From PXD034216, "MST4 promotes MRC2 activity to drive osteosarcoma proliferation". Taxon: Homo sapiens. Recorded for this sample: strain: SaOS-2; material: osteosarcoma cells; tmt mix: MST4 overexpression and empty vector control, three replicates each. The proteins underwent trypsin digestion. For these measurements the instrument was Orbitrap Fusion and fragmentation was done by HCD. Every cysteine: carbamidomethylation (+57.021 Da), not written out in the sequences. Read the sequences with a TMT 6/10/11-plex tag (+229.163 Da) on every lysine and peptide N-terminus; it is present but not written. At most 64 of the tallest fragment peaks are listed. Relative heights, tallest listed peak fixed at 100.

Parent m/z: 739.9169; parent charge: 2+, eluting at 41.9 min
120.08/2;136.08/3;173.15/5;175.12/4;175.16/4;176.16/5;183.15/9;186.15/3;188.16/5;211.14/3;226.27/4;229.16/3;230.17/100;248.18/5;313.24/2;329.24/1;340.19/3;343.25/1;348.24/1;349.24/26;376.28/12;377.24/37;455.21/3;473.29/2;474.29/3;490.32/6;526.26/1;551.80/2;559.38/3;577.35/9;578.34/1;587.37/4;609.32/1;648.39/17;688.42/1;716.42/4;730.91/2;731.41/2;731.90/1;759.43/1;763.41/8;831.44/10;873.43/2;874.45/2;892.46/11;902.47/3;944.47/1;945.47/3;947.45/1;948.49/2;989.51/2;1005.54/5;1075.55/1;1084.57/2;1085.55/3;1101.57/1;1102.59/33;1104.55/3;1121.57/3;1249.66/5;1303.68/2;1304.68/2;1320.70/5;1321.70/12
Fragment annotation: {"y1 +K": 376.28, "y2 +N": 490.32, "y3 +S": 577.35, "y4 +A": 648.39, "y5 +D": 763.41, "y6 +E": 892.46, "y7 +I": 1005.54, "y8 +P": 1102.59, "y8^2": 551.80, "b1 +F": 377.24, "b2 +P": 474.29, "b3 +I": 587.37, "b4 +E": 716.42, "b5 +D": 831.44, "b6 +A": 902.47, "b7 +S": 989.51, "y2-NH3": 473.29, "y6-H2O": 874.45, "y8-H2O": 1084.57, "b8-H2O": 1085.55, "a1": 349.24, "a3": 559.38, "a4": 688.42, "p-H2O^2": 730.91, "PI-CO internal": 183.15, "PI internal": 211.14, "PIED internal": 455.21, "immonium F": 120.08, "tag ion": 230.17, "p-H2O^2 M+1": 731.41}
Sequences that fit: {"FPIEDASNK": "99%"}
Mods: only the fixed ones | Formula: C61[13C]8H109N13[15N]2O20 | Monoisotopic mass: 1477.8182 Da | Matched intensity: 77% | Bond coverage: 8 of 8 | Stretches of unproven order: none